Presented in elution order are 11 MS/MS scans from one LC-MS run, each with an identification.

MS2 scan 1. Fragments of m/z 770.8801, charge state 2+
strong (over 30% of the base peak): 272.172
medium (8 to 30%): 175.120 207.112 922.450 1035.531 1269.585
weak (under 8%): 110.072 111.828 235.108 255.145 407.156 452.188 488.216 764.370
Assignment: SFDGVIAQHAQDPR
Confidence in the match: high, 90%
Share of listed intensity explained: 98%
Bonds covered: 6 of 13
Residues whose order the peaks leave open: S1-F2, D3-G4, A7-D12
Fragment ions: 110.072 immonium H | 175.120 y(1) | 207.112 a(2) | 235.108 b(2) | 255.145 y(2)-NH3 | 272.172 y(2) | 407.156 b(4) | 452.188 internal-HAQD | 488.216 b(5)-H2O | 922.450 y(8) | 1035.531 y(9) | 1269.585 b(12)

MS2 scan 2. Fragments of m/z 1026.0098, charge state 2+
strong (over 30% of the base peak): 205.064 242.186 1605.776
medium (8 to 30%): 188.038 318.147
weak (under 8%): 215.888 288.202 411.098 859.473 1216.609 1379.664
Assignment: GM[+15.9949]LKPEYEEVQSGVAEIR
Confidence in the match: high, 90%
Share of listed intensity explained: 93%
Bonds covered: 7 of 17
Residues whose order the peaks leave open: G1-M2, P5-E6, E8-V10, Q11-E16, I17-R18
Fragment ions: 205.064 b(2) | 242.186 internal-LK | 288.202 y(2) | 318.147 b(3) | 859.473 y(8) | 1216.609 y(11) | 1379.664 y(12) | 1605.776 y(14)

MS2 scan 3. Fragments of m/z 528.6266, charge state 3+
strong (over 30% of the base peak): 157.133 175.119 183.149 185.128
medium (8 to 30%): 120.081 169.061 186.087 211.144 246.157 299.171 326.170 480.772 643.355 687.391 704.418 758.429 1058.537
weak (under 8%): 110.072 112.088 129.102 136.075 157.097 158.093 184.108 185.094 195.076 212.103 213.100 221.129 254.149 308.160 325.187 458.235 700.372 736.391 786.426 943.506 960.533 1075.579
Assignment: LANPLDGQAPYLRR
Confidence in the match: high, 90%
Share of listed intensity explained: 85%
Bonds covered: 6 of 13
Residues whose order the peaks leave open: L1-A2, P4-L5, G7-A9, P10-R13
Fragment ions: 112.088 immonium R-NH3 | 136.075 immonium Y | 157.133 a(2) | 158.093 y(1)-NH3 | 175.119 y(1) | 183.149 internal-PL-CO | 184.108 internal-NP-CO | 185.128 b(2) | 186.087 internal-AN | 211.144 internal-PL | 212.103 internal-NP | 299.171 b(3) | 325.187 internal-NPL | 326.170 internal-PLD | 480.772 y(8)²⁺ | 643.355 y(11)²⁺ | 687.391 y(5)-NH3 | 700.372 y(12)²⁺ | 704.418 y(5) | 758.429 y(6)-NH3 | 943.506 y(8)-NH3 | 960.533 y(8) | 1058.537 y(9)-NH3 | 1075.579 y(9)

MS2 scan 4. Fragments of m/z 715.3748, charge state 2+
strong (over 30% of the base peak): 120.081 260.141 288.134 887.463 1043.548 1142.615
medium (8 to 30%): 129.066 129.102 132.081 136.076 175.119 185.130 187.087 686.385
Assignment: TWVGVGGSPESVVR
Confidence in the match: high, 90%
Share of listed intensity explained: 80%
Bonds covered: 5 of 13
Residues whose order the peaks leave open: T1-W2, G4-V5, G6-S8, P9-V13
Fragment ions: 175.119 y(1) | 260.141 a(2) | 288.134 b(2) | 686.385 y(6) | 887.463 y(9) | 1043.548 y(11) | 1142.615 y(12)

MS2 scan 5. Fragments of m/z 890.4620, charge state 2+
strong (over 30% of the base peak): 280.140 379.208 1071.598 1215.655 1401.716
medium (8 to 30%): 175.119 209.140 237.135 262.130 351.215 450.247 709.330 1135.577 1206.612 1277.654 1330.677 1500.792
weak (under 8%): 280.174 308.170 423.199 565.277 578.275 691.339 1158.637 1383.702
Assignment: AAHVADGSPLAVLNASMR
Confidence in the match: high, 90%
Share of listed intensity explained: 89%
Bonds covered: 8 of 17
Residues whose order the peaks leave open: A1-H3, P9-L13, N14-M17
Fragment ions: 175.119 y(1) | 209.140 internal-HV-CO | 237.135 internal-HV | 262.130 b(3)-H2O | 280.140 b(3) | 351.215 a(4) | 379.208 b(4) | 423.199 internal-HVAD | 450.247 b(5) | 565.277 b(6) | 578.275 y(5) | 709.330 b(8) | 1071.598 y(10) | 1158.637 y(11) | 1215.655 y(12) | 1330.677 y(13) | 1383.702 y(14)-H2O | 1401.716 y(14) | 1500.792 y(15)

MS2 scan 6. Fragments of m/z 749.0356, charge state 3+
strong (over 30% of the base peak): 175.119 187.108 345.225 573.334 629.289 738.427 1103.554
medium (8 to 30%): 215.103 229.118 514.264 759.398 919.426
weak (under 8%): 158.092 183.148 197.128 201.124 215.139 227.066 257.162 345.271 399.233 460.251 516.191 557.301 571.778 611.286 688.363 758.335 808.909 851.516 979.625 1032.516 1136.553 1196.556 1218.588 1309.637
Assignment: ELRDDERIDALC[+57.0215]ADLDAVR
Confidence in the match: very high, 99%
Share of listed intensity explained: 77%
Bonds covered: 14 of 18
Residues whose order the peaks leave open: E1-R3, R7-I8, A17-V18
Fragment ions: 158.092 y(1)-NH3 | 175.119 y(1) | 201.124 internal-ID-CO | 215.139 a(2) | 229.118 internal-ID | 257.162 y(2)-NH3 | 345.225 y(3) | 399.233 b(3) | 460.251 y(4) | 514.264 b(4) | 571.778 b(9)²⁺ | 573.334 y(5) | 611.286 b(5)-H2O | 629.289 b(5) | 688.363 y(6) | 758.335 b(6) | 759.398 y(7) | 808.909 y(14)²⁺ | 919.426 y(8) | 1032.516 y(9) | 1103.554 y(10) | 1196.556 b(10)-NH3 | 1218.588 y(11) | 1309.637 b(11)-NH3

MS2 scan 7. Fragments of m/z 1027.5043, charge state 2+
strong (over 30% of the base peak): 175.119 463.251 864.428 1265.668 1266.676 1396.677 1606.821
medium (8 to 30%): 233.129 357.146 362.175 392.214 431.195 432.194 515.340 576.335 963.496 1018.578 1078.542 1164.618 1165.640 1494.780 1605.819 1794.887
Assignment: YPTSPLGNFNVPSSVSTMR
Confidence in the match: high, 90%
Share of listed intensity explained: 34%
Bonds covered: 5 of 18
Residues whose order the peaks leave open: Y1-T3, P5-N10, P12-M18
Fragment ions: 175.119 y(1) | 233.129 a(2) | 362.175 b(3) | 431.195 b(4)-H2O | 864.428 y(8) | 963.496 y(9) | 1605.819 y(15)

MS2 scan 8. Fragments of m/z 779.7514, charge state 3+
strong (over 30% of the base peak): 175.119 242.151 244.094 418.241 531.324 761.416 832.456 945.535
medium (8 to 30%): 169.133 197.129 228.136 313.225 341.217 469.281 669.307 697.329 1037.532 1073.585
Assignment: AGLVQPGEGINEVQLATELGVSR
Confidence in the match: high, 90%
Share of listed intensity explained: 87%
Bonds covered: 10 of 22
Residues whose order the peaks leave open: A1-L3, P6-V13, T17-E18, G20-S22
Fragment ions: 175.119 y(1) | 228.136 internal-VQ | 242.151 b(3) | 244.094 internal-NE | 313.225 a(4) | 341.217 b(4) | 418.241 y(4) | 469.281 b(5) | 531.324 y(5) | 761.416 y(7) | 832.456 y(8) | 945.535 y(9) | 1073.585 y(10)

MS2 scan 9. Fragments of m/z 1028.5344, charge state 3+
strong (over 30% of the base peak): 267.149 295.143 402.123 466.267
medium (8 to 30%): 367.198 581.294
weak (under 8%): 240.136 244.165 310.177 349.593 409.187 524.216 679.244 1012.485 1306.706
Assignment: FFNDGDIIEGTIVKIDRDEVLLDVGYK
Confidence in the match: high, 90%
Share of listed intensity explained: 92%
Bonds covered: 8 of 26
Residues whose order the peaks leave open: G5-D16, R17-L22, Y26-K27
Fragment ions: 267.149 a(2) | 295.143 b(2) | 310.177 y(2) | 367.198 y(3) | 402.123 internal-NDGD | 409.187 b(3) | 466.267 y(4) | 524.216 b(4) | 581.294 y(5) | 679.244 b(6)-NH3 | 1306.706 y(11)

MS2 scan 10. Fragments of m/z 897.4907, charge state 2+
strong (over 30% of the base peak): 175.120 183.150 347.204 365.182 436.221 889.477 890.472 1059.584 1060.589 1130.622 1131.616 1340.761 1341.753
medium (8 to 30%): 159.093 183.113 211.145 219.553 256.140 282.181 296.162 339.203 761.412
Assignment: [-17.0265]-QALSAPIAGLGASVLDATR
Confidence in the match: high, 90%
Share of listed intensity explained: 76%
Bonds covered: 8 of 18
Residues whose order the peaks leave open: Q1-L3, S4-A5, P6-I7, G9-L10, G11-A12, S13-D16, A17-T18
Fragment ions: 175.120 y(1) | 183.150 internal-PI-CO | 211.145 internal-PI | 282.181 internal-API | 296.162 b(3) | 339.203 internal-PIAG | 347.204 y(3) | 365.182 b(4)-H2O | 436.221 b(5)-H2O | 761.412 y(7) | 889.477 y(9) | 1059.584 y(11) | 1060.589 y(11) iso1 | 1130.622 y(12) | 1131.616 y(12) iso1 | 1340.761 y(14)

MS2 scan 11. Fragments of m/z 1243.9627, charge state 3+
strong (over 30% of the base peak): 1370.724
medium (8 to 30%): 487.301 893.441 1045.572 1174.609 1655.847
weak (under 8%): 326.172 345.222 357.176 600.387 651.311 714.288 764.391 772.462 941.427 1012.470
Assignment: LAGDFFLEPDSALDDINAAVDGLPVESDATAIAAAVR
Confidence in the match: high, 90%
Share of listed intensity explained: 92%
Bonds covered: 12 of 36
Residues whose order the peaks leave open: L1-D4, P9-V20, D21-L23, P24-V25, S27-A29, T30-A31, A35-R37
Fragment ions: 326.172 internal-PVE | 345.222 y(3) | 357.176 b(4) | 487.301 y(5) | 600.387 y(6) | 651.311 b(6) | 764.391 b(7) | 772.462 y(8) | 893.441 b(8) | 1045.572 y(11) | 1174.609 y(12) | 1370.724 y(14) | 1655.847 y(17)

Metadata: The material is from Microbacterium sp. Sample details: strain: HG3. Digestion enzyme: trypsin. Acquisition instrument: Q Exactive HF.